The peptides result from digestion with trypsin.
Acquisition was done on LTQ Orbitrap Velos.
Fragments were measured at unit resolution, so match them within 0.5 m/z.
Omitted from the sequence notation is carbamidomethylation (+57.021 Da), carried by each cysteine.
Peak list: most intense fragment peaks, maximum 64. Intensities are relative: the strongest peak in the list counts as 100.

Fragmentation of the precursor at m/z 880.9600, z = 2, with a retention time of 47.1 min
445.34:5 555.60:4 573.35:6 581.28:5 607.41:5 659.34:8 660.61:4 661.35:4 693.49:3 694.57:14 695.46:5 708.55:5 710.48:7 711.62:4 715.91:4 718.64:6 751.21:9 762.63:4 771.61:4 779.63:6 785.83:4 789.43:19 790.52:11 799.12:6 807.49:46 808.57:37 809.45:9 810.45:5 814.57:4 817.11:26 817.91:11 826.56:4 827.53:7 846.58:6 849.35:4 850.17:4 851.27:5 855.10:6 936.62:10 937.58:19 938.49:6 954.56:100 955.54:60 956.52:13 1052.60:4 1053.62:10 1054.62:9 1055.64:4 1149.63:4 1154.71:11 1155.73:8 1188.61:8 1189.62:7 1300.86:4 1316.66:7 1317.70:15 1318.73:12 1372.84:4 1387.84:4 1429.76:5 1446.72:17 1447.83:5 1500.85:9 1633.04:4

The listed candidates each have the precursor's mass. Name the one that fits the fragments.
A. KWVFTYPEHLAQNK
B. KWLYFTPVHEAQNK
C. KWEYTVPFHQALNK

Final answer: C, KWEYTVPFHQALNK. A count of matched b and y ions gives 11 for A, 8 for B and 20 for C.

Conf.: 99%
Identified fragments: 445.34: y4; 573.35: y5; 607.41: b4; 693.49: y6-NH3; 694.57: b11++; 710.48: y6; 711.62: y6 iso1; 751.21: b12++; 789.43: b6-H2O; 807.49: b6; 817.11: y13++; 937.58: y8-NH3; 938.49: y8-NH3 iso1; 954.56: y8; 955.54: y8 iso1; 1053.62: y9; 1154.71: y10; 1155.73: y10 iso1; 1188.61: b9; 1189.62: b9 iso1; 1316.66: b10; 1317.70: y11; 1318.73: y11 iso1; 1387.84: b11; 1429.76: y12-NH3; 1446.72: y12; 1447.83: y12 iso1; 1500.85: b12